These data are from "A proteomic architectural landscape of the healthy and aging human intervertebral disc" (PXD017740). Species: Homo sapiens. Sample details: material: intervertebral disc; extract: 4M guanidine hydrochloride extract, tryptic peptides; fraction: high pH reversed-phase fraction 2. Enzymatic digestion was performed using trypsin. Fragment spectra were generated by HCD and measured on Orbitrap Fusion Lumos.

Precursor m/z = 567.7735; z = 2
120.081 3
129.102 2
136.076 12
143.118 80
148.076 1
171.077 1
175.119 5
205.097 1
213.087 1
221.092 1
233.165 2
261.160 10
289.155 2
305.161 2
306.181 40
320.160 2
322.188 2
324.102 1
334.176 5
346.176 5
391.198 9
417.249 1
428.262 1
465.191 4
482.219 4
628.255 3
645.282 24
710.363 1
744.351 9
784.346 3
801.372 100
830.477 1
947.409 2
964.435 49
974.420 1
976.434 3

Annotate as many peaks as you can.
y1 175.119
y2 322.188
y3 482.219
y4 645.282
y5 744.351
y6 801.372
y7 964.435
b2 334.176
b3 391.198
y2-NH3 305.161
y3-NH3 465.191
y4-NH3 628.255
y6-NH3 784.346
y7-NH3 947.409
a1 143.118
a2 306.181
internal-YG 221.092
internal-YGV 320.160
internal-YC[Carbamidomethyl] 324.102
immonium F 120.081
immonium Y 136.076

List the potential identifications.
[Carbamidomethyl]-LYGVYC[Carbamidomethyl]FR
Confidence in the match: strong
Lower-ranked matches: -

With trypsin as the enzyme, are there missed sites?
Count: 0.

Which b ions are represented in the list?
b2 and b3.

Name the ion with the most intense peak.
m/z 801.372 is labelled y6, which refers to the last 6 residues (GVYCFR), charge 1+.